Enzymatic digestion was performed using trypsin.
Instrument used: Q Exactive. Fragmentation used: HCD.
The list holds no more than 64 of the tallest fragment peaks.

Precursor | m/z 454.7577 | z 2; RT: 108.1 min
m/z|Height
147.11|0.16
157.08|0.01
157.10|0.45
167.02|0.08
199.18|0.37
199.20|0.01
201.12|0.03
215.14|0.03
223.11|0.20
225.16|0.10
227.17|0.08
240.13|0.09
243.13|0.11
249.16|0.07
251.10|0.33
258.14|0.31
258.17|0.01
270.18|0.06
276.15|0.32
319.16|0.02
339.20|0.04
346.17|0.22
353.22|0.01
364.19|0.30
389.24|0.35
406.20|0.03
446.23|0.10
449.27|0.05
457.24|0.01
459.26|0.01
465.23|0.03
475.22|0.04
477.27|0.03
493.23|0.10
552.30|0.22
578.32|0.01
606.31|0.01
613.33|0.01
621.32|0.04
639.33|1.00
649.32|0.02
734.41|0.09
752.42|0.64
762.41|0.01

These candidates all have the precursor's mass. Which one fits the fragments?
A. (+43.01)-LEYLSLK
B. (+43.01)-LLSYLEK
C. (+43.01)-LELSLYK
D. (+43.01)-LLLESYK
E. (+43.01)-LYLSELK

Answer: B
Looking at matched b and y ions, we get 5 for A, 9 for B, 4 for C, 6 for D and 6 for E.

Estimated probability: 90%
Peak assignments: {"147.11": "y1", "157.10": "b1", "201.12": "LS internal", "215.14": "LE-CO internal", "223.11": "SY-CO internal", "243.13": "LE internal", "251.10": "SY internal", "258.14": "y2-H2O", "270.18": "b2", "276.15": "y2", "339.20": "b3-H2O", "346.17": "LSY-H2O internal", "364.19": "LSY internal", "389.24": "y3", "406.20": "YLE internal", "477.27": "LSYL internal", "493.23": "SYLE internal", "552.30": "y4", "621.32": "y5-H2O", "639.33": "y5", "734.41": "y6-H2O", "752.42": "y6", "762.41": "b6"}